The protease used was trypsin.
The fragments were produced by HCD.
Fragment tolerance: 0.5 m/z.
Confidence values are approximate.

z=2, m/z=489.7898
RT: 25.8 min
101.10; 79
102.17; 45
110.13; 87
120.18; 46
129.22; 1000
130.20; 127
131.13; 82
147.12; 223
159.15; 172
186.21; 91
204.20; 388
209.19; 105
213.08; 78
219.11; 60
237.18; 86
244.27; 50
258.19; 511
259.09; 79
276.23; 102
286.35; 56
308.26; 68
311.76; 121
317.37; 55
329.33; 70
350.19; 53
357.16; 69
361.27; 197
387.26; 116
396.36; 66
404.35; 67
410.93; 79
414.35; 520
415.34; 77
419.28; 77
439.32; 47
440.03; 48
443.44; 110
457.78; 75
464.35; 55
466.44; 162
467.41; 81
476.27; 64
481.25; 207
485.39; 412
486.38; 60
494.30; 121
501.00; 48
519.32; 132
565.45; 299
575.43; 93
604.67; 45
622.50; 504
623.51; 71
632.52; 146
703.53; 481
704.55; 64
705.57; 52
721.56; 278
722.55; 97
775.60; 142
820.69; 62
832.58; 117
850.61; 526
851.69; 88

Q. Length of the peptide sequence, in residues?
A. Number of residues: 10.

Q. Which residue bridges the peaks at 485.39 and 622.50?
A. That is a gap of 137.11, so it matches histidine (H) (residue mass 137.06).

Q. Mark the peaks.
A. 129.22 y1-H2O, 414.35 y4, 258.19 b3, 622.50 y6, 485.39 y5, 204.20 y2, 565.45 b6, 721.56 y7, 147.12 y1, 361.27 y7^2, 159.15 b2, 775.60 b8, 311.76 y6^2, 494.30 b5, 832.58 b9, 722.55 y7 M+1, 186.21 y2-H2O, 110.13 immonium H, 410.93 y8^2, 415.34 y4 M+1, 623.51 y6 M+1, 329.33 a4, 357.16 b4, 396.36 y4-H2O, 476.27 b5-H2O, 820.69 y8, 486.38 y5 M+1, 317.37 y3, 439.32 y9^2

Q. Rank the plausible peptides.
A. TGVVHAPIGK (almost certain)